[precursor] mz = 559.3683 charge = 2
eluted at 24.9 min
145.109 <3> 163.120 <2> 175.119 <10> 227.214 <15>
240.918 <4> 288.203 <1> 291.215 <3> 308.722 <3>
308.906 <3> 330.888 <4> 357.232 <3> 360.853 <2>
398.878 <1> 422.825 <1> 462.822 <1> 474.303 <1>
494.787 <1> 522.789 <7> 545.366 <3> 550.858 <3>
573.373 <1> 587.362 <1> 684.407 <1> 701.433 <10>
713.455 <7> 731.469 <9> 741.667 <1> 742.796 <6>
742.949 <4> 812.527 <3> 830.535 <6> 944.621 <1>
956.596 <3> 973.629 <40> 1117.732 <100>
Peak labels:
175.119 y1
288.203 y2
474.303 y4
573.373 y5
701.433 y6
545.366 b2
731.469 b4
830.535 b5
684.407 y6-NH3
713.455 b4-H2O
357.232 b4-H2O 2+
812.527 b5-H2O
550.858 precursor-NH3 2+
1117.732 precursor
145.109 intact tag
Sequence: (itraq4)-K(itraq4)QVSVLR
Probability: 99%
Modified residues: an iTRAQ 4-plex tag on the N-terminus and an iTRAQ 4-plex tag on K1; Calculated mass: 1116.7223 Da; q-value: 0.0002; Protein: 2-oxoglutarate dehydrogenase E1 component (sucA, A0AB74ERB0); Location: 115-121; Taxon: Neisseria gonorrhoeae; Observed mass: 1116.722 Da

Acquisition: Material from Neisseria gonorrhoeae was analysed. Digestion protease: trypsin. The experiment used Q Exactive as its mass spectrometer.